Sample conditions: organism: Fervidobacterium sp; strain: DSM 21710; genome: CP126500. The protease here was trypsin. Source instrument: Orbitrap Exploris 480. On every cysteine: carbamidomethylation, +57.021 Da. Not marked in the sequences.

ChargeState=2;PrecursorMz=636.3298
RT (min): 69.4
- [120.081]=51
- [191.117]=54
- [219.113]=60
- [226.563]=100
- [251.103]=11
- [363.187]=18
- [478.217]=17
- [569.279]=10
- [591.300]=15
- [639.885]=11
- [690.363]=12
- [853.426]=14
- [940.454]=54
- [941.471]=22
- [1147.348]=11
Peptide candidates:
#1 AFISYVIDSEK, probability 0.99
Mods: none | Molecular formula: C59H90N12O19 | Calculated monoisotopic mass: 1270.6445 Da | Mass error: +0.4 ppm | Explained intensity: 67% | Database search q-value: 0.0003
Fragment annotation:
120.081 → imm(F)
191.117 → a2
219.113 → b2
251.103 → int SY
363.187 → y3
478.217 → y4
591.300 → y5
690.363 → y6
853.426 → y7
940.454 → y8